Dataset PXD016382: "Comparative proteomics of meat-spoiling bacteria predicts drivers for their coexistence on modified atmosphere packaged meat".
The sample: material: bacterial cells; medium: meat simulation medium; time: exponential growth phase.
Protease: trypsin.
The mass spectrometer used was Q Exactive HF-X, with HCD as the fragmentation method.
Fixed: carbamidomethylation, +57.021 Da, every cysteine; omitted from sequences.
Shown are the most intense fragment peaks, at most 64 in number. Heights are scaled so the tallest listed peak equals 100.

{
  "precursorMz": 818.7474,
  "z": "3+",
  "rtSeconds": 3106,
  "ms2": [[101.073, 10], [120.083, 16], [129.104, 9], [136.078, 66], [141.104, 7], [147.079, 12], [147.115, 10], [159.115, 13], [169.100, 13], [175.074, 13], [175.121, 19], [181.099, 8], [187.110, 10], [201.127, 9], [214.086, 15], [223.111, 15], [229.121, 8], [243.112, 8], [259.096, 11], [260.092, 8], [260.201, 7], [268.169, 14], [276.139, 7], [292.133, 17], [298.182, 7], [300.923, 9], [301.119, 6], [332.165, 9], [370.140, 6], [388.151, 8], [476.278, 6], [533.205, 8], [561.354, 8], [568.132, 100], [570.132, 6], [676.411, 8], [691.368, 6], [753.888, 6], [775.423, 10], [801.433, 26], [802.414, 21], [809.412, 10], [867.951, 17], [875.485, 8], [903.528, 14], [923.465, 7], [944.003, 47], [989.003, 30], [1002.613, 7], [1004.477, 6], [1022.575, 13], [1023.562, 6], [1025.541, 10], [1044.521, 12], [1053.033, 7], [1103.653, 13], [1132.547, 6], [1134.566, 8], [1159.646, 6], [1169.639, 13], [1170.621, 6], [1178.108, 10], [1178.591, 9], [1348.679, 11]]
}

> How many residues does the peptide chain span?
Length: 21 residues.

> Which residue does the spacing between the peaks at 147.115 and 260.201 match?
The spacing comes out at 113.086. That corresponds to leucine or isoleucine (L/I), residue mass 113.084.

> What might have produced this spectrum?
VSYQNQVEEAHFFALNESTLK
How sure: very strong
Close rivals: none close

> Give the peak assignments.
immonium Y 136.078; y17++ 989.003; y15++ 867.951; immonium F 120.083; y9 1022.575; b2-H2O 169.100; a2 159.115; y10 1169.639; y18-NH3++ 1044.521; b2 187.110; immonium Q 101.073; y1 147.115; y14-H2O++ 809.412; b3-H2O 332.165; y1-H2O 129.104; y19++ 1134.566; y2 260.201; y16-NH3++ 923.465; y18++ 1053.033; y6 691.368; y13++ 753.888

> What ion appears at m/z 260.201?
m/z 260.201 = y2; the last 2 residues (LK), charge 1+.

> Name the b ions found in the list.
b2.

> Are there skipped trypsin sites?
Zero.